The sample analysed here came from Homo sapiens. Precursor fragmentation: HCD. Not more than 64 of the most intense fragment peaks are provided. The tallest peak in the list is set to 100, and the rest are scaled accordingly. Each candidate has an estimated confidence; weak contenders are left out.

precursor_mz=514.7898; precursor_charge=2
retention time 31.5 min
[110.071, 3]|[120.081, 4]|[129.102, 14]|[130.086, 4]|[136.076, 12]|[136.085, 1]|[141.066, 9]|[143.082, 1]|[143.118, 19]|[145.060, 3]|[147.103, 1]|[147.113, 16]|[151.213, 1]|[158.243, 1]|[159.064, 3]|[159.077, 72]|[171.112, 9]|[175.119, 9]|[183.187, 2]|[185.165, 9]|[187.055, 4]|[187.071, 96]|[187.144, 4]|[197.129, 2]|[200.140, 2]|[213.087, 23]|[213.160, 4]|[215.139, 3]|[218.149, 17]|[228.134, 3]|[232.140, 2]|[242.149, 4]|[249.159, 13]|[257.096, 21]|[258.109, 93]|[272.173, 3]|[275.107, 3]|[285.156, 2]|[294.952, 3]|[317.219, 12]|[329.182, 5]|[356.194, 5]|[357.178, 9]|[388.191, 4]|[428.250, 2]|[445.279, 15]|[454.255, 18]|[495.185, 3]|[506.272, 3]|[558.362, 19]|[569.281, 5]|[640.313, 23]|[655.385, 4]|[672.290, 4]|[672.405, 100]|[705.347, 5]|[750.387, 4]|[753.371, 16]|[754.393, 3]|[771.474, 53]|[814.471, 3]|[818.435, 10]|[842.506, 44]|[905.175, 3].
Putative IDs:
* DAAVNLQVAK: firm, 99%
Modified residues: none | Calculated mass: 1027.5662 Da | Cleavages seen: 8 of 9 | Protein match: Secretoglobin family 1D member 4 (SCGB1D4, Q6XE38) | Protein's organism: Homo sapiens
Fragment matches:
- 147.113: y1
- 218.149: y2
- 317.219: y3
- 445.279: y4
- 558.362: y5
- 672.405: y6
- 771.474: y7
- 842.506: y8
- 187.071: b2
- 258.109: b3
- 357.178: b4
- 129.102: y1-H2O
- 130.086: y1-NH3
- 200.140: y2-H2O
- 428.250: y4-NH3
- 159.077: a2
- 329.182: a4
- 506.272: precursor-NH3++
- 143.082: AA internal
- 143.118: AV-CO internal
- 171.112: AV internal
- 228.134: NL internal
- 242.149: LQ internal
- 285.156: AVN internal
- 356.194: NLQ internal